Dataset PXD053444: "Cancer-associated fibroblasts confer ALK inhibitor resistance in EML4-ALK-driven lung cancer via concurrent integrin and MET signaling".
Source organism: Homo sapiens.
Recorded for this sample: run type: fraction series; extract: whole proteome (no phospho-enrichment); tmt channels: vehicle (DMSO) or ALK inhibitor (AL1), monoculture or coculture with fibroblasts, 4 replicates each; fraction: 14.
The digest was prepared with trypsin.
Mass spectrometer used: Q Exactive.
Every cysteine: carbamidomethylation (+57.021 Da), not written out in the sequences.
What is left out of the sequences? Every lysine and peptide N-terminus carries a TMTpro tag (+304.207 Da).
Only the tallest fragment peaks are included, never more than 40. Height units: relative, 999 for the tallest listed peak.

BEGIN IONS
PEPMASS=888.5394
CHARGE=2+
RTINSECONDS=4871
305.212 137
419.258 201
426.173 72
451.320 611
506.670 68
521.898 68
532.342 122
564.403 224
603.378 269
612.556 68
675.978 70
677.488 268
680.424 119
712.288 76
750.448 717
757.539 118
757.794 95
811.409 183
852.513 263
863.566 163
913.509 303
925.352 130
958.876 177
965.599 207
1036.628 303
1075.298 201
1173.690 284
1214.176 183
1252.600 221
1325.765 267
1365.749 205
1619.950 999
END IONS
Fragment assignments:
451.320 y1
564.403 y2
677.488 y3
863.566 y4
1173.690 y6
419.258 b1
532.342 b2
603.378 b3
750.448 b4
913.509 b5
1325.765 b8
305.212 cleaved tag
First choice: NLAFYWILK
Probability: 99%
Modified residues: only the fixed ones | Molecular formula: C76[13C]14H136N14[15N]4O18 | Bonds covered: 8 of 8 | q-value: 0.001 | Protein's organism: Homo sapiens | Neutral mass: 1775.064 Da | Residues the ladder does not order: none